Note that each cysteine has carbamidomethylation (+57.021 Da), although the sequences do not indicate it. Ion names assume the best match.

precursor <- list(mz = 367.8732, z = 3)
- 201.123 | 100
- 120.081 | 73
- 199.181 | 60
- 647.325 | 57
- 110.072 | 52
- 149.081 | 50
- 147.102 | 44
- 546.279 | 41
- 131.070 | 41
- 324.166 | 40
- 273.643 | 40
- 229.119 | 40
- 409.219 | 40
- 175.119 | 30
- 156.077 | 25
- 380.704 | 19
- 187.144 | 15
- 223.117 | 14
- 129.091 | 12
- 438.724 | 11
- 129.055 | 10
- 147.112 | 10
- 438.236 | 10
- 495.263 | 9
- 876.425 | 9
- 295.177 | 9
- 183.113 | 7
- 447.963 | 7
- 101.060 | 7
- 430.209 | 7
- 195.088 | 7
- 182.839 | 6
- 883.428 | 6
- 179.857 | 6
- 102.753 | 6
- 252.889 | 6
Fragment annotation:
y1	175.119
y3	409.219
y4	546.279
y4^2+	273.643
y5	647.325
y5^2+	324.166
y6^2+	380.704
a2	199.181
LD-CO internal	201.123
LD internal	229.119
imm. H	110.072
Proposed peptide: ILDITHAYR 0.99
Modifications: none
Molecular formula: C50H80N14O14
Calculated monoisotopic mass: 1100.5978 Da
Intensity explained: 56%
Bonds covered: 5 of 8
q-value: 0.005
Source protein: Cyclase-like protein 1 (CYL1, Q6ZIF9)
Species: Oryza sativa
Neutral mass: 1100.598 Da

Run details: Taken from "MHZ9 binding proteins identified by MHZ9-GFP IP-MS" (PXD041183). The analysed material came from Oryza sativa. The sample: material: etiolated seedlings; treatment: ethylene; dose: 10 μL/L; time: 8 h ethylene, 2-day-old seedlings; extract: GFP-Trap immunoprecipitation. The digesting enzyme was trypsin. Instrument: Q Exactive.